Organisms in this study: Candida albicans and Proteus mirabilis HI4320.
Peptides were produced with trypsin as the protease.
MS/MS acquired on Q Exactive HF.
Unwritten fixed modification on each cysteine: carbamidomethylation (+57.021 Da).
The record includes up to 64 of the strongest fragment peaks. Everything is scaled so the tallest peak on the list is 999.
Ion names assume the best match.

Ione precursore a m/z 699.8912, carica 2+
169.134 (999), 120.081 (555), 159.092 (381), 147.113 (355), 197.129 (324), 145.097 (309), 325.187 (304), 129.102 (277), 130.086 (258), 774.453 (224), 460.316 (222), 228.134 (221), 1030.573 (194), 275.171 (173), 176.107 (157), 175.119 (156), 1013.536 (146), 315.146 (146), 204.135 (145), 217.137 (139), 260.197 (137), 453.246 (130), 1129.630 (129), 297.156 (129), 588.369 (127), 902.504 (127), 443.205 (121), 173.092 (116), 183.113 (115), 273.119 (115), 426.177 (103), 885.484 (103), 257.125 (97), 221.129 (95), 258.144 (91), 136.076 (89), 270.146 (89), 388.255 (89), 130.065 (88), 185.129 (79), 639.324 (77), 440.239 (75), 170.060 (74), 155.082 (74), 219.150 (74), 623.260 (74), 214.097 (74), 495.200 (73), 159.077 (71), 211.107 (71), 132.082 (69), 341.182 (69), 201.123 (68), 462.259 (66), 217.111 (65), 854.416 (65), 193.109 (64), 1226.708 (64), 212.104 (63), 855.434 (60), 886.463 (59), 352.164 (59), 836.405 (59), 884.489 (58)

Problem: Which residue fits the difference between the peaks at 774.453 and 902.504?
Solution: Between the peaks lies a gap of 128.051, matching glutamine (Q), for which the residue mass is 128.059.

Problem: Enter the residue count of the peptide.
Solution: 12 residues.

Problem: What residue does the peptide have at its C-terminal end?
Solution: Residue: lysine (K).

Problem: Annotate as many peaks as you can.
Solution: 147.113 y1, 260.197 y2, 460.316 y4, 588.369 y5, 774.453 y6, 902.504 y7, 1030.573 y8, 1129.630 y9, 1226.708 y10, 173.092 b2, 270.146 b3, 129.102 y1-H2O, 130.086 y1-NH3, 884.489 y7-H2O, 885.484 y7-NH3, 1013.536 y8-NH3, 155.082 b2-H2O, 145.097 a2, 325.187 int(PVQ), 443.205 int(QQW), 453.246 int(PVQQ), 639.324 int(PVQQW), 159.092 imm(W)

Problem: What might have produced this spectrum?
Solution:
- TAPVQQWQSLIK (99%)